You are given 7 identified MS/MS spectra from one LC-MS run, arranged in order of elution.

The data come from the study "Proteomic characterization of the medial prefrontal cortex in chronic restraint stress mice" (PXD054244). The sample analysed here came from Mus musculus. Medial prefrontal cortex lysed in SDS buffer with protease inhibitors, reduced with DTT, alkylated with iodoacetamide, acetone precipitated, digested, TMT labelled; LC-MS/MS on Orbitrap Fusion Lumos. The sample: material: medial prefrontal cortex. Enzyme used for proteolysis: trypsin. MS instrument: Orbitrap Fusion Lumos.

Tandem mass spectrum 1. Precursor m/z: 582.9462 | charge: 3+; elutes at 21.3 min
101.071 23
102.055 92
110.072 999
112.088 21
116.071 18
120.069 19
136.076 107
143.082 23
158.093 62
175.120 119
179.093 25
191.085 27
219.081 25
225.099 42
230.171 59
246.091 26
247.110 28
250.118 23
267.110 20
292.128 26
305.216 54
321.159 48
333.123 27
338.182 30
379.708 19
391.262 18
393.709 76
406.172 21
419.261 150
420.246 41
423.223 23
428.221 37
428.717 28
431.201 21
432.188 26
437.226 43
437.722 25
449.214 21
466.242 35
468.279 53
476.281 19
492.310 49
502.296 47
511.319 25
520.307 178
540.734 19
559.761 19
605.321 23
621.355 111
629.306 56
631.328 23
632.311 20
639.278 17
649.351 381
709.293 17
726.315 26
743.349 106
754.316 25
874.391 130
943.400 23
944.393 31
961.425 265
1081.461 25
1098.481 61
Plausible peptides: {"[TMTpro]-NTEHSMNYQYR": "99%"}
Modified residues: a TMTpro tag on the N-terminus
Elemental formula: C68[13C]7H112N20[15N]2O24S
Source protein: Interleukin enhancer-binding factor 3 (Ilf3, Q9Z1X4)
Species: Mus musculus
Residues the ladder does not order: none
Fragment ions:
imm. Q	101.071
imm. E	102.055
imm. H	110.072
imm. R-17	112.088
imm. Y	136.076
y1-17	158.093
y1	175.120
int. SM-28	191.085
int. SM	219.081
int. HS	225.099
int. MN	246.091
int. EH	267.110
int. YQ	292.128
whole tag	305.216
y2-17	321.159
int. SMN	333.123
y2	338.182
a1	391.262
b4(2+)	393.709
int. NYQ	406.172
b1	419.261
b5-18(2+)	428.221
b5-17(2+)	428.717
b5(2+)	437.226
y3-17	449.214
y3	466.242
a2	492.310
b2-18	502.296
b2	520.307
y8-18(2+)	540.734
b7(2+)	559.761
a3	621.355
y4	629.306
b3	649.351
y5	743.349
y6	874.391
y7-17	944.393
y7	961.425
y8-17	1081.461
y8	1098.481

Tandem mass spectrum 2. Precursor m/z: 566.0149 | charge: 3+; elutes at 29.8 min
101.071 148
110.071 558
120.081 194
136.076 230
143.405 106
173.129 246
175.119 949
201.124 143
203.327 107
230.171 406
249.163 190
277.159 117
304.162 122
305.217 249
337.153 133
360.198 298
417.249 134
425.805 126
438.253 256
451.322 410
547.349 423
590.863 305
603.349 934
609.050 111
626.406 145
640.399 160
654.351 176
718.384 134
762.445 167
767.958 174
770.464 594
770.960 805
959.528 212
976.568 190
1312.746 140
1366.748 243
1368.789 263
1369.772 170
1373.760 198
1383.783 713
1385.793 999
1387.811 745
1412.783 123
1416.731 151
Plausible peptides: {"[TMTpro]-K[TMTpro]LQDSVLER": "99%"}
Modified residues: a TMTpro tag on the N-terminus and a TMTpro tag on K1
Elemental formula: C62[13C]14H132N16[15N]4O22
Source protein: Golgi phosphoprotein 3-like (Golph3l, Q8R088)
Species: Mus musculus
Residues the ladder does not order: none
Fragment ions:
imm. Q	101.071
y1	175.119
y2	304.162
whole tag	305.217
y3	417.249
b2(2+)	425.805
b4(2+)	547.349
b5(2+)	590.863
y5	603.349
b6(2+)	640.399
y6	718.384
y8	959.528

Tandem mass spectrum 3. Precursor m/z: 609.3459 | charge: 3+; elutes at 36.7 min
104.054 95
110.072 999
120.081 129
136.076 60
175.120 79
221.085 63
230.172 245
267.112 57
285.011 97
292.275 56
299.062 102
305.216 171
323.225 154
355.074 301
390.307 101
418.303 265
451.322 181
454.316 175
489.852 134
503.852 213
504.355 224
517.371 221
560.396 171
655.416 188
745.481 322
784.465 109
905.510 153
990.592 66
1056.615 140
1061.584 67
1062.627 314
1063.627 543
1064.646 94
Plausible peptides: {"[TMTpro]-LVIDC[Carbamidomethyl]HEGFK[TMTpro]": "99%"}
Modified residues: a TMTpro tag on the N-terminus, carbamidomethylation on C5 and a TMTpro tag on K10
Elemental formula: C70[13C]14H134N16[15N]4O22S
Source protein: Sushi domain-containing protein 4 (Susd4, Q8BH32)
Species: Mus musculus
Residues the ladder does not order: I3-D4, G8-F9
Fragment ions:
imm. H	110.072
imm. F	120.081
int. HE	267.112
whole tag	305.216
a1	390.307
b1	418.303
y1	451.322
b2	517.371
y3	655.416
b4	745.481
y4	784.465
b5	905.510

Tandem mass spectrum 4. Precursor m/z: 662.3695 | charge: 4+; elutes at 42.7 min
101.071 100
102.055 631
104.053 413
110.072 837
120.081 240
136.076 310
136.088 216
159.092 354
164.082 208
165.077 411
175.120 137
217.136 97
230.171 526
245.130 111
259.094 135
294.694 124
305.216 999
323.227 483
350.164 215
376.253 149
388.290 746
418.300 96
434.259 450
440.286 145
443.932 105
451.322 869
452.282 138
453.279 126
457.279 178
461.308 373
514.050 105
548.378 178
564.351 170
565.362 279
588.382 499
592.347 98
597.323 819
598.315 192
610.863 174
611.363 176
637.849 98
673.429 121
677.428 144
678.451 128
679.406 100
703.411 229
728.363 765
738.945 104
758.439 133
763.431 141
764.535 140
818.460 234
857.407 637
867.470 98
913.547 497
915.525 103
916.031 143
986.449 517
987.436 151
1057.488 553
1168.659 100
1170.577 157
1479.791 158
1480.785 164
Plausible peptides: {"[TMTpro]-EYMEEAIMK[TMTpro]PLDHK[TMTpro]": "99%"}
Modified residues: a TMTpro tag on the N-terminus, a TMTpro tag on K9 and a TMTpro tag on K14
Elemental formula: C100[13C]21H195N21[15N]6O33S2
Source protein: 6-pyruvoyl tetrahydrobiopterin synthase (Pts, Q9R1Z7)
Species: Mus musculus
Residues the ladder does not order: P10-L11
Fragment ions:
imm. E	102.055
imm. M	104.053
imm. H	110.072
imm. Y	136.076
int. EE	259.094
y2(2+)	294.694
whole tag	305.216
b1	434.259
y1	451.322
y5(2+)	457.279
int. MK[TMTpro]	564.351
y2	588.382
b2	597.323
y6(2+)	673.429
y3	703.411
b3	728.363
y7(2+)	738.945
b4	857.407
b9(2+)	867.470
y5	913.547
b5	986.449
b6	1057.488
b7	1170.577

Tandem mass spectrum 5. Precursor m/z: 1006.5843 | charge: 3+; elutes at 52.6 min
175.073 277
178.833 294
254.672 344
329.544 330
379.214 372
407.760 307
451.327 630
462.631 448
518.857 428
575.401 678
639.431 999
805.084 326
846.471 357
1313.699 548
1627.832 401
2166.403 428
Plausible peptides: {"[TMTpro]-K[TMTpro]VSLLQIAENPELQLQPEGFR": "90%"}
Modified residues: a TMTpro tag on the N-terminus and a TMTpro tag on K1
Elemental formula: C124[13C]14H227N31[15N]4O39
Source protein: Kelch domain-containing protein 7A (Klhdc7a, A2APT9)
Species: Mus musculus
Residues the ladder does not order: K1-L4, A8-N10, P11-E18, G19-R21
Fragment ions:
y3	379.214
b4(2+)	518.857
b5(2+)	575.401
b6(2+)	639.431
y11	1313.699
y14	1627.832

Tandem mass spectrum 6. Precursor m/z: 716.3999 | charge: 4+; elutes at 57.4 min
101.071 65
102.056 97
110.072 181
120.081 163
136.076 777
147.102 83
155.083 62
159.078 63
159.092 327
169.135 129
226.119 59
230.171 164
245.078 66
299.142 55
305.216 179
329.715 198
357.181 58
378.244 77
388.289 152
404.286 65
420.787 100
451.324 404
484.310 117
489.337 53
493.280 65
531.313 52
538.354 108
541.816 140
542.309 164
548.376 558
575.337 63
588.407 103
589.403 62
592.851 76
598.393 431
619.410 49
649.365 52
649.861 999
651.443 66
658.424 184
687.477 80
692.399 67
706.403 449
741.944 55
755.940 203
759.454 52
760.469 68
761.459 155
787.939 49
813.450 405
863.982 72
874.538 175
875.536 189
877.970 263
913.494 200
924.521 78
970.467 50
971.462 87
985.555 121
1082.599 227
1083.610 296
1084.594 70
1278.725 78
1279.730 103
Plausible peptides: {"[TMTpro]-ETK[TMTpro]DTDIVDEAIYYFK[TMTpro]": "99%"}
Modified residues: a TMTpro tag on the N-terminus, a TMTpro tag on K3 and a TMTpro tag on K16
Elemental formula: C113[13C]21H207N21[15N]6O40
Source protein: Actin-related protein 2/3 complex subunit 3 (Arpc3, Q9JM76)
Species: Mus musculus
Residues the ladder does not order: E1-K3, D4-D6
Fragment ions:
imm. E	102.056
imm. F	120.081
imm. Y	136.076
int. DE	245.078
whole tag	305.216
y1	451.324
b3(2+)	484.310
y2	598.393
b6(2+)	649.861
b7(2+)	706.403
b8(2+)	755.940
y3	761.459
b9(2+)	813.450
b10(2+)	877.970
b11(2+)	913.494
y4	924.521

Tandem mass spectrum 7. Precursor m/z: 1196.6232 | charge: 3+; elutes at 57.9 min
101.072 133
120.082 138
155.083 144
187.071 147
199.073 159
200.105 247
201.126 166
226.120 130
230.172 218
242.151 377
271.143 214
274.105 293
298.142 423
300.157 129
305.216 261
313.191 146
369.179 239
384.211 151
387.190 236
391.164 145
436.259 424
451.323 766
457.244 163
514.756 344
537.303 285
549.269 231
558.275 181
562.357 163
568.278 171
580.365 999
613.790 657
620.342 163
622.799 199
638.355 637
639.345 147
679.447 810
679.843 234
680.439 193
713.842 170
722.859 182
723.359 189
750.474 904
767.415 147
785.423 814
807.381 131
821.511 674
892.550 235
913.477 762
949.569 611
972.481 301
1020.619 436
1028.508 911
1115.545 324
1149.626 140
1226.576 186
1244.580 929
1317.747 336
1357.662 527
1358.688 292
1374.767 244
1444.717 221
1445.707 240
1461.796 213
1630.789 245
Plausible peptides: {"[TMTpro]-MTTFQDSELSGELQAALSGPAEAGAAAVEK[TMTpro]": "99%"}
Modified residues: a TMTpro tag on the N-terminus and a TMTpro tag on K30
Elemental formula: C142[13C]14H253N35[15N]4O54S
Source protein: Caskin-1 (Caskin1, Q6P9K8)
Species: Mus musculus
Residues the ladder does not order: G11-E12, L13-L17, P20-E22
Fragment ions:
imm. Q	101.072
imm. F	120.082
int. GP	155.083
int. GE	187.071
int. QA	200.105
int. LS	201.126
int. GPA	226.120
int. LQ	242.151
int. QAA	271.143
int. SGE	274.105
int. PAE	298.142
int. GEL	300.157
whole tag	305.216
int. LQA	313.191
int. PAEA	369.179
int. ELSG	387.190
int. FQD	391.164
b1	436.259
y1	451.323
b2	537.303
y2-18	562.357
y2	580.365
b3-18	620.342
b3	638.355
y3	679.447
y4	750.474
b4-18	767.415
b4	785.423
y5	821.511
y6	892.550
b5	913.477
y7	949.569
y8	1020.619
b6	1028.508
b7	1115.545
b8-18	1226.576
b8	1244.580
y11	1317.747
b9	1357.662
y12	1374.767
b10	1444.717
y13	1461.796
b12	1630.789